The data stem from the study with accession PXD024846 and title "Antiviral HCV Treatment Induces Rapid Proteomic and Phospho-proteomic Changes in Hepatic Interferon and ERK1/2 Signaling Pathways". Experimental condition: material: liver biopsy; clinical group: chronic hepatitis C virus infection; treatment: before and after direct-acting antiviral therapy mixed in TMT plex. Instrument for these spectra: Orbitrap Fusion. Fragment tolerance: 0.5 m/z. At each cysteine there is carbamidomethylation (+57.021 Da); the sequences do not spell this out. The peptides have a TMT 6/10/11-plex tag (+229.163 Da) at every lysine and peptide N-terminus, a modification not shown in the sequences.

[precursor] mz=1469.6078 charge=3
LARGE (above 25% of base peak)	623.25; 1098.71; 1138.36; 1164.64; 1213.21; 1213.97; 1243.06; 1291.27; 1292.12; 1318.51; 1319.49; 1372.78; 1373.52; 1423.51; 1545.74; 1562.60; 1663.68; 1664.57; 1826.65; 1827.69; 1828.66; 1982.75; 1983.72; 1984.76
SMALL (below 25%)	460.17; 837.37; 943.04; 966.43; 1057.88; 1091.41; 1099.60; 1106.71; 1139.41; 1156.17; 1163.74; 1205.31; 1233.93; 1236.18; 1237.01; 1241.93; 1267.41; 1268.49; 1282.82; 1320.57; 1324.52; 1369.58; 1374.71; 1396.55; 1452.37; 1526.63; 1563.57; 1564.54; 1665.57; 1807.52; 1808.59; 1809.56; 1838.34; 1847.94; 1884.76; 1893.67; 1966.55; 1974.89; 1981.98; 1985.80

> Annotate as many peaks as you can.
460.17 y(4), 623.25 y(5), 837.37 y(7), 966.43 y(8), 1138.36 y(10), 1267.41 y(11), 1396.55 y(12), 1807.52 y(15), 1156.17 y(19) 2+, 1213.21 y(20) 2+, 1291.27 y(22) 2+, 1372.78 y(23) 2+, 1423.51 y(24) 2+, 1091.41 b(7), 1205.31 b(8), 1318.51 b(9), 1562.60 b(11), 1663.68 b(12), 1826.65 b(13), 1982.75 b(15), 1098.71 b(17) 2+, 1236.18 b(19) 2+, 1241.93 y(22)-H3PO4 2+, 1838.34 y(31)-H2O 2+, 1106.71 y(18) 2+ or y(19)-H3PO4 2+, 1139.41 y(10) iso1, 1268.49 y(11) iso1, 1563.57 b(11) iso1, 1664.57 b(12) iso1, 1827.69 b(13) iso1

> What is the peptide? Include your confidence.
EIQNM(+15.99)DDNIDETYGVNVQFES(+79.97)DEEEGDEDVYGEVR - very high

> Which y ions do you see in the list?
y4, y5, y7, y8, y10, y11, y12, y15, y19, y20, y22, y23 and y24.

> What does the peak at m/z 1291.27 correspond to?
The m/z 1291.27 peak is y(22) 2+, meaning the last 22 residues (GVNVQFESDEEEGDEDVYGEVR), charge 2+.

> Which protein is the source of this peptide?
U5 small nuclear ribonucleoprotein 200 kDa helicase (SNRNP200, O75643), residues 187 to 221.